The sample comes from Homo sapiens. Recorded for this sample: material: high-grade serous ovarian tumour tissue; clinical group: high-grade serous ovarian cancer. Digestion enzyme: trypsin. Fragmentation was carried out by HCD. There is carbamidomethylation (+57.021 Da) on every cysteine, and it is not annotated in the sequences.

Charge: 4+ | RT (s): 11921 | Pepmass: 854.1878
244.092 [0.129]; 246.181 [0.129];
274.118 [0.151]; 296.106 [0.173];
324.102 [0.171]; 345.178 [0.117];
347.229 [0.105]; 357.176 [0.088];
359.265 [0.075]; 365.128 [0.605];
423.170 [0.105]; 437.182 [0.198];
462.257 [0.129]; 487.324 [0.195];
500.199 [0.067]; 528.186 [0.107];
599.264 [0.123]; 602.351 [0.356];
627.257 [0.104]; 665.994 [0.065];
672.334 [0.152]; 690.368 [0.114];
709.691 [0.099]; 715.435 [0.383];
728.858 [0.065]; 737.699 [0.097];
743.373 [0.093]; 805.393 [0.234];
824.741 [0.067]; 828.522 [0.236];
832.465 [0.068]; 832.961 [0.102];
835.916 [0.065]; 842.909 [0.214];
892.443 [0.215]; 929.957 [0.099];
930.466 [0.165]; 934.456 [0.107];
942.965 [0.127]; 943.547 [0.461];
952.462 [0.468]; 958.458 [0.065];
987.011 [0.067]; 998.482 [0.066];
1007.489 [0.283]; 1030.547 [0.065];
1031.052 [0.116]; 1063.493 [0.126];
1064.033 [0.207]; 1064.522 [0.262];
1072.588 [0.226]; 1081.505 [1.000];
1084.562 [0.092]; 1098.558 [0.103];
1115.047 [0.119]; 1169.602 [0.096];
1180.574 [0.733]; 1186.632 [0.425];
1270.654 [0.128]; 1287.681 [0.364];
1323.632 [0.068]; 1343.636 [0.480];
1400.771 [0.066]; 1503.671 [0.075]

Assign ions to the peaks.
244.092 int NE, 246.181 y(2), 345.178 b(3), 357.176 int LDQ, 359.265 y(3), 487.324 y(4), 602.351 y(5), 709.691 b(18) 3+, 715.435 y(6), 728.858 b(12) 2+, 743.373 b(19) 3+, 828.522 y(7), 842.909 b(14) 2+, 892.443 b(15) 2+, 934.456 b(16)-NH3 2+, 942.965 b(16) 2+, 943.547 y(8), 998.482 b(17)-H2O 2+, 1007.489 b(17) 2+, 1064.033 b(18) 2+, 1072.588 y(9), 1098.558 b(9), 1169.602 y(10)-NH3, 1186.632 y(10), 1270.654 y(11)-NH3, 1287.681 y(11), 1400.771 y(12)

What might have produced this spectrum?
  KTDKPRQEDKDDLDVTELTNEDLLDQLVK	99%

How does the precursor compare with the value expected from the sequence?
The m/z should be 854.1875 in theory, so the error is +0.3 ppm.

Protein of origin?
Lamina-associated polypeptide 2, isoform alpha (TMPO, P42166), residues 98 to 126.